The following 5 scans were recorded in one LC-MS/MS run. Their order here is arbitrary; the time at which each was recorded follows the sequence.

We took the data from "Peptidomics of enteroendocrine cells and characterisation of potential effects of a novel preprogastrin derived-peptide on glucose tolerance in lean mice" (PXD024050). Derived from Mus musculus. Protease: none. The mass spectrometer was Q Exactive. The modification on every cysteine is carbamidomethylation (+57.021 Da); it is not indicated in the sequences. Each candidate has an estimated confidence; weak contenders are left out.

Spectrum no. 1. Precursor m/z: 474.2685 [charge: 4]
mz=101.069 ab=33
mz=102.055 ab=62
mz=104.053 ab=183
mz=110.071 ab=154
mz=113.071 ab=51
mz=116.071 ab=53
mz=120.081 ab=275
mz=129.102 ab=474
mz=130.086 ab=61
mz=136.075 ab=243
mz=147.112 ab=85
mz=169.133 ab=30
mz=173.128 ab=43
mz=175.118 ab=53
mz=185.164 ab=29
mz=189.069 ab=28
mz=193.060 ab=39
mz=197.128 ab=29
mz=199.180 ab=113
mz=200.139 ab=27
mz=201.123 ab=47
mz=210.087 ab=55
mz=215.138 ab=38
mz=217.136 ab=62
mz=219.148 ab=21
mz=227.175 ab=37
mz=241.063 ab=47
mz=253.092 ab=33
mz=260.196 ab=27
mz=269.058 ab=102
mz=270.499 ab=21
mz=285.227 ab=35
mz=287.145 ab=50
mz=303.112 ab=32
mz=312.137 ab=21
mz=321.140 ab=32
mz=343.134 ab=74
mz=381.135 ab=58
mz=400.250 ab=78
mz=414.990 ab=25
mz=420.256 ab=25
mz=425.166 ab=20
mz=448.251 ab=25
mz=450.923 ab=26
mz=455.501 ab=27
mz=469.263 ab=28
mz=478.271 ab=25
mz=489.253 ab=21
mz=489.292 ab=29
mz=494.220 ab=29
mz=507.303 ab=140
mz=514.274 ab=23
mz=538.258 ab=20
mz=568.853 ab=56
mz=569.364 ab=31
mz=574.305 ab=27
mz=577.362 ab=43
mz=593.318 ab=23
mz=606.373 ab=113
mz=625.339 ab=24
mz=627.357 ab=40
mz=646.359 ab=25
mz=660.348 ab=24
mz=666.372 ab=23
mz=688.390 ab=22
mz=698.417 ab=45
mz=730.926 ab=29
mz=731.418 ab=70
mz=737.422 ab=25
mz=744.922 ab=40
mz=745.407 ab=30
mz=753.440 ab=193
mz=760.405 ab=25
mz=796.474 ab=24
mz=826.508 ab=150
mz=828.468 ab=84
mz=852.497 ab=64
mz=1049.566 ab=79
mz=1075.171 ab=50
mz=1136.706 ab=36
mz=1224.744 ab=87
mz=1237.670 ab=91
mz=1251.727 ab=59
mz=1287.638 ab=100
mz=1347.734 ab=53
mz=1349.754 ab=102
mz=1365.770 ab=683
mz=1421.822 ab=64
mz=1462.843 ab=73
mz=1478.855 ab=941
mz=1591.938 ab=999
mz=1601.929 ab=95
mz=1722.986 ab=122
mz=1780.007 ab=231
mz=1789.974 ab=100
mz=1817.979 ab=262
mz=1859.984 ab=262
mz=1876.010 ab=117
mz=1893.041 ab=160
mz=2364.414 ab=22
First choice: NGMLLNDRKVFVGRFK (confidence 0.99)
Fragment assignments: immonium M (104.053), immonium F (120.081), y1-H2O (129.102), y1-NH3 (130.086), y1 (147.112), internal GM (189.069), internal LL-CO (199.180), internal LL (227.175), b3 (303.112), y4-H2O (489.292), y4 (507.303), internal NDRK (514.274), y9^2 (568.853), y5 (606.373), y12-H2O^2 (730.926), y12-NH3^2 (731.418), y6 (753.440), y13^2 (796.474), y9 (1136.706), y10 (1251.727), y11 (1365.770), y12 (1478.855), y13 (1591.938), y14 (1722.986), y15 (1780.007)
Retention time: 38.3 min

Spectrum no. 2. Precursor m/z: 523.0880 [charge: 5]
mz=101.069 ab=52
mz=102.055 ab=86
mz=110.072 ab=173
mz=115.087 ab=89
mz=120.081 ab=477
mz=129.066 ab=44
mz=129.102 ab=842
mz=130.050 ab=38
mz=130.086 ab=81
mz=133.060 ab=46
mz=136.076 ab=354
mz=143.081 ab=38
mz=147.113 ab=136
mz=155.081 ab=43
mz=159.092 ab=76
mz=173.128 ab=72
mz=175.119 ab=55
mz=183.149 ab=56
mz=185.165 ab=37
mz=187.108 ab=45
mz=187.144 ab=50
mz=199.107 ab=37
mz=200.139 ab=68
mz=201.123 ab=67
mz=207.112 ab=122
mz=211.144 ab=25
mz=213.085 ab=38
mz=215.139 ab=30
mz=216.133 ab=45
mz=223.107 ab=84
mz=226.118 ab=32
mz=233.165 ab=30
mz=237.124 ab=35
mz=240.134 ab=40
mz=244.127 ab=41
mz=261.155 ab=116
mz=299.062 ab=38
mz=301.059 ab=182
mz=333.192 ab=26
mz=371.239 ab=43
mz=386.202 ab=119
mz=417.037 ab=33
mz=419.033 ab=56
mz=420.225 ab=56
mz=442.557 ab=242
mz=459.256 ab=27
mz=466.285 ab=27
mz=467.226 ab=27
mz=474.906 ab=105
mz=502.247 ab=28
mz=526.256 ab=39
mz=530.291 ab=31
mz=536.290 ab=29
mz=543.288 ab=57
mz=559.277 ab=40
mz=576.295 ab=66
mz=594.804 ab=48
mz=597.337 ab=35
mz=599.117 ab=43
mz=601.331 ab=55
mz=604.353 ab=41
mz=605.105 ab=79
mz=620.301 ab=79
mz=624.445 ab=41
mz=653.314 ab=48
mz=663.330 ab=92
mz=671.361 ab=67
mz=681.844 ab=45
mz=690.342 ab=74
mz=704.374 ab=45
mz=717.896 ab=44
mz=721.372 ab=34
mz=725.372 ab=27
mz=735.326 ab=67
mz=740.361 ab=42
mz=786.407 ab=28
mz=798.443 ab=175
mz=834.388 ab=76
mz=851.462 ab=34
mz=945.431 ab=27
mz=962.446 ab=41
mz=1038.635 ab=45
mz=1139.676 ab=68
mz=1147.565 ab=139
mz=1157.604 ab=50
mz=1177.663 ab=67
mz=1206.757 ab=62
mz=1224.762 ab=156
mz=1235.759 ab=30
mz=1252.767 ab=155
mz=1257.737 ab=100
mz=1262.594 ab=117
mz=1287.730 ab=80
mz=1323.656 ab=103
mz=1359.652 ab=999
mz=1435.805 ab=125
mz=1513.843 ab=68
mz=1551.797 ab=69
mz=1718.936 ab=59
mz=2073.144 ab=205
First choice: AAKDSKPIKVTLPDGKQVDAESWK (confidence 0.99)
Fragment assignments: immonium Q (101.069), immonium E (102.055), a2 (115.087), y1-H2O (129.102), y1-NH3 (130.086), b2 (143.081), y1 (147.113), immonium W (159.092), b5^2 (237.124), y2 (333.192), b4 (386.202), y3 (420.225), internal KDSK (459.256), b6 (601.331), y5 (620.301), y6 (735.326), y7 (834.388), y8-NH3 (945.431), y8 (962.446), b10 (1038.635), b11 (1139.676), y10 (1147.565), a12 (1224.762), b12 (1252.767), y11 (1262.594), y12 (1359.652)
Retention time: 39.3 min

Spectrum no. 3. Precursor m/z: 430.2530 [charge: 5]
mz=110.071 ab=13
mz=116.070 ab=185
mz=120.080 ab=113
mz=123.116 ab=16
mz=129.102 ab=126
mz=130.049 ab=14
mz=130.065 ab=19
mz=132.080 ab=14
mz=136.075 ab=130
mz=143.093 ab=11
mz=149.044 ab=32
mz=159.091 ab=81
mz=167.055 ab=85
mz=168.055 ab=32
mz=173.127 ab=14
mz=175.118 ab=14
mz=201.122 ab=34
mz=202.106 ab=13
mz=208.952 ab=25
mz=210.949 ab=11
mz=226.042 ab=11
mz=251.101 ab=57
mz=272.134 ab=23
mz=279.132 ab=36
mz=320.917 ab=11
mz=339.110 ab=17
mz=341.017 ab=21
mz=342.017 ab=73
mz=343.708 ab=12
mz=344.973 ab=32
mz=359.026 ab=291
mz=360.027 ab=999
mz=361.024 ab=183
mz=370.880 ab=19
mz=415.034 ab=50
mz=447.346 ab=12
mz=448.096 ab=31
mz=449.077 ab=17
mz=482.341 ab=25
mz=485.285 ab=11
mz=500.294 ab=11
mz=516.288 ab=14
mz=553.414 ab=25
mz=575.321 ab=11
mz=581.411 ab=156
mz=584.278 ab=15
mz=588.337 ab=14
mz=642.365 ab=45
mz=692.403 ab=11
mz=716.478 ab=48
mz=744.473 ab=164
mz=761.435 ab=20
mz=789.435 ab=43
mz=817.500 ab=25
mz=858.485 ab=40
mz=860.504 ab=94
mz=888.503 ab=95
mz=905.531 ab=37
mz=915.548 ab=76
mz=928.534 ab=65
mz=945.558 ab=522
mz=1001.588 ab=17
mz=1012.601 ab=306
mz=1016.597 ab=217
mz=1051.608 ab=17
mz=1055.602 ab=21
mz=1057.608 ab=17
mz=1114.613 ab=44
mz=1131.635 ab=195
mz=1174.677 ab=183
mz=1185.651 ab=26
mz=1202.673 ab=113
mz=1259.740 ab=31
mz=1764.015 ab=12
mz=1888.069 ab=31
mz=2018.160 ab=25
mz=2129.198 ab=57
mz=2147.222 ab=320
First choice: RDLTRFVKWPRYIRLQ (confidence 0.99)
Fragment assignments: immonium F (120.080), y1-NH3 (130.049), immonium Y (136.075), immonium W (159.091), b2 (272.134), b8-NH3^2 (500.294), y13^3 (588.337), b5 (642.365), y5 (692.403), a6 (761.435), b6 (789.435), a7 (860.504), b7 (888.503), y7-NH3 (928.534), y7 (945.558), b8 (1016.597), y8-NH3 (1114.613), y8 (1131.635), a9 (1174.677), b9-NH3 (1185.651), b9 (1202.673), y9 (1259.740), b14 (1888.069), precursor (2147.222)
Retention time: 46.1 min

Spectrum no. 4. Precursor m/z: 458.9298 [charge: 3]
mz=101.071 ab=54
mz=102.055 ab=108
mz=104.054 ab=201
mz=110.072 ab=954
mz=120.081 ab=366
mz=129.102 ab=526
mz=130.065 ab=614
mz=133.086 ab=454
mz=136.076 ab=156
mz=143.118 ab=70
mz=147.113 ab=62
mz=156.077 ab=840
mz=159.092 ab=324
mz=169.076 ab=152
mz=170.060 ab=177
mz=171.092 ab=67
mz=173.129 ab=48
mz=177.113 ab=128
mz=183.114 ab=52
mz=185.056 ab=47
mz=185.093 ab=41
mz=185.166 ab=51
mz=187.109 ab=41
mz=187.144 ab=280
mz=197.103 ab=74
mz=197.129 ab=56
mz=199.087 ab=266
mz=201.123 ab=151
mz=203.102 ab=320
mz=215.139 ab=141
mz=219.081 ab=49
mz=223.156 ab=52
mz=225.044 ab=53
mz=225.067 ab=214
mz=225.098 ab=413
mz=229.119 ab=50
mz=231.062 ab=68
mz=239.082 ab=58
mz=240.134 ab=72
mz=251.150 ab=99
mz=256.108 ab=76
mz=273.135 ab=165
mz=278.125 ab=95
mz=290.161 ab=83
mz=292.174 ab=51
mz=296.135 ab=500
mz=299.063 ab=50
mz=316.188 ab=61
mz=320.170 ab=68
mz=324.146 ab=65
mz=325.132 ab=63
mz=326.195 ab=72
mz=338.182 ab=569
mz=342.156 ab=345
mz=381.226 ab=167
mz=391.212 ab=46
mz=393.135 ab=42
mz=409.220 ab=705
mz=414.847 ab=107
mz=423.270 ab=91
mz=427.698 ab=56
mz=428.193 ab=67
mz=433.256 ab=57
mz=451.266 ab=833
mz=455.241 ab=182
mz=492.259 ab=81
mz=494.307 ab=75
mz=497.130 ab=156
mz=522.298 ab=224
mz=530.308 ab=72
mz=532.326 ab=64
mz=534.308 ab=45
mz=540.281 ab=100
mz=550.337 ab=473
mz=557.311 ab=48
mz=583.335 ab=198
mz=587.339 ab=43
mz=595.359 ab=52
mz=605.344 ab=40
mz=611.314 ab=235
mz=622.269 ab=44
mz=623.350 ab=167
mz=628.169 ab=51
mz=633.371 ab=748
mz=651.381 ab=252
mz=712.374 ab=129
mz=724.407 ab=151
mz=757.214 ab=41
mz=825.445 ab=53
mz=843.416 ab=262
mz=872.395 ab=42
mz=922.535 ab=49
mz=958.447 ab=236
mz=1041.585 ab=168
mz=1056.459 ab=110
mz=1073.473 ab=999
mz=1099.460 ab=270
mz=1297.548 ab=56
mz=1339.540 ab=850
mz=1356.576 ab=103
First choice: HSLLVTLASHLPS (confidence 0.99)
Fragment assignments: immonium H (110.072), y2-H2O (185.093), a2 (197.103), y2 (203.102), b2 (225.098), internal ASH-H2O (278.125), internal ASH (296.135), y3 (316.188), b3-H2O (320.170), b6^2 (326.195), b3 (338.182), internal LASH (409.220), a4 (423.270), b4-H2O (433.256), b4 (451.266), b5-H2O (532.326), y5 (540.281), b5 (550.337), y6 (611.314), b6-H2O (633.371), b6 (651.381), y8 (825.445), b9 (922.535), b10-H2O (1041.585)
Retention time: 53.5 min

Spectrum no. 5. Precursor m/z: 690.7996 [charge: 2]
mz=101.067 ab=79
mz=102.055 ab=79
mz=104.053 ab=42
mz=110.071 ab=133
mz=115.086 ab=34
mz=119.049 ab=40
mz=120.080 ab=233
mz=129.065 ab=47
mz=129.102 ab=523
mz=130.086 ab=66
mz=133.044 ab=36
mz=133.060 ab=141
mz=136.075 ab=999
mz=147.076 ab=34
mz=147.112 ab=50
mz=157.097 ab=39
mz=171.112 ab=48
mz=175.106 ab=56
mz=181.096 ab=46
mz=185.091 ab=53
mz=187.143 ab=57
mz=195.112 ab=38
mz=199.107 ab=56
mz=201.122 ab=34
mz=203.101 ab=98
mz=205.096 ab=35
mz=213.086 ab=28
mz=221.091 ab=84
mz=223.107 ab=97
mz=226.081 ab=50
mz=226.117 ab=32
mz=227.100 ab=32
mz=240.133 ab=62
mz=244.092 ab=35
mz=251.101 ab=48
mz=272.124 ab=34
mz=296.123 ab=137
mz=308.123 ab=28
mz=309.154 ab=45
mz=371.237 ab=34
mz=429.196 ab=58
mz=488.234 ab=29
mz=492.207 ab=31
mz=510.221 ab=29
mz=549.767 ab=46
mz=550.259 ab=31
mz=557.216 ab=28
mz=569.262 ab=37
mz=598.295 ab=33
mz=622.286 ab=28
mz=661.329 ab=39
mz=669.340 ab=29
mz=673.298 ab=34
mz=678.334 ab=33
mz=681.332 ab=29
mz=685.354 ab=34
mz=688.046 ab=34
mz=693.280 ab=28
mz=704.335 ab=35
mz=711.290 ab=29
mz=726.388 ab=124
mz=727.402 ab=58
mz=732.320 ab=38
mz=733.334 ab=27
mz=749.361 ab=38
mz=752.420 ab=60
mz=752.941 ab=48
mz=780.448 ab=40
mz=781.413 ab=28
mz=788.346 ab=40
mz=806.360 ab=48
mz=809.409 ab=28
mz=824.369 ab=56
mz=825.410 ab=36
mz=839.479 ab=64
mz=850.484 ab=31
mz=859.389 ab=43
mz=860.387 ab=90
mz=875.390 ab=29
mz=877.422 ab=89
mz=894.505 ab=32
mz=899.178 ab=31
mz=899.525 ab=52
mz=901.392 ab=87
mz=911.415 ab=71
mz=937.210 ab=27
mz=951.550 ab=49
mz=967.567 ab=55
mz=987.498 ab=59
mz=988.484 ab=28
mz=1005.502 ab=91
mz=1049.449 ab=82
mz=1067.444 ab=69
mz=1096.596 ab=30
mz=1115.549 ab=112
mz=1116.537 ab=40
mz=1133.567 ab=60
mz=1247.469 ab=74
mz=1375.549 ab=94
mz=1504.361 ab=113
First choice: TTSGYSGGLSSSYGG (confidence 0.99)
Fragment assignments: y2 (133.060), immonium Y (136.075), a2 (175.106), b2-H2O (185.091), b2 (203.101), b3-H2O (272.124), y3 (296.123), internal SGY (308.123), b5-H2O (492.207), b5 (510.221), y6 (557.216), b8-H2O (693.280), b8 (711.290), b9-H2O (806.360), b9 (824.369), b10 (911.415), b12-H2O (1067.444)
Retention time: 39.8 min